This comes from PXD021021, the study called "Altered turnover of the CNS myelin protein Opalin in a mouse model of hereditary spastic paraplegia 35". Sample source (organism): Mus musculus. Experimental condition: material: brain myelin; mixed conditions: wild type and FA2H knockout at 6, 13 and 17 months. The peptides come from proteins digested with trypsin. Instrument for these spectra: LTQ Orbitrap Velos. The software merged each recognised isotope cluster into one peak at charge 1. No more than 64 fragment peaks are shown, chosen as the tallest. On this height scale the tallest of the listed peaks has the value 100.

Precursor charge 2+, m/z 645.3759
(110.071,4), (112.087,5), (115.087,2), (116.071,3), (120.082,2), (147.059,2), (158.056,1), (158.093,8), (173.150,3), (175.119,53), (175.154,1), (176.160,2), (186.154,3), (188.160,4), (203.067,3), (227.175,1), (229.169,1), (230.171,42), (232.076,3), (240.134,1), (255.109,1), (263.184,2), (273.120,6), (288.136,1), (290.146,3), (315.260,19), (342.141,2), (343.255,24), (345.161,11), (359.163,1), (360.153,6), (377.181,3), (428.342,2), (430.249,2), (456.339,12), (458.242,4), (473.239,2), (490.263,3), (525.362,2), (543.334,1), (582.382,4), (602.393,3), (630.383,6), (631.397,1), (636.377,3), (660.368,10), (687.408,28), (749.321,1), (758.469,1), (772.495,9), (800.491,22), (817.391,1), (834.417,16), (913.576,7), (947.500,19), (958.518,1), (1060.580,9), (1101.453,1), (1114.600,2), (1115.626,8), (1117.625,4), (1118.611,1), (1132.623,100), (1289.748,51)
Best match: [+229.1629]-LLC[+71.0371]GLLSDR (confidence 0.99)
Modifications: a TMT 6/10/11-plex tag on the N-terminus and propionamide on C3 | Chemical formula: C53[13C]4H101N14[15N]O16S | Share of listed intensity explained: 70% | Bonds covered: 8 of 8 | Organism: Mus musculus | Neutral mass: 1288.737 Da
Interpreted peaks:
y1	175.119
parent	1289.748
whole tag	230.171
b4	687.408
b1	343.255
b5	800.491
y8	947.500
a1	315.260
y7	834.417
b2	456.339
internal LC[+71.0371]G	345.161
y6	660.368
a5	772.495
y1-NH3	158.093
b8	1115.626
b6	913.576
y3-NH3	360.153
y2-NH3	273.120
b3	630.383
imm R-NH3	112.087
internal LC[+71.0371]GL	458.242
internal SD	203.067
y4	490.263
internal C[+71.0371]G	232.076
y3	377.181
a3	602.393
parent-H2O 2+	636.377
y2	290.146
y4-NH3	473.239
a2	428.342
y7-NH3	817.391
internal LL	227.175
internal LC[+71.0371]	288.136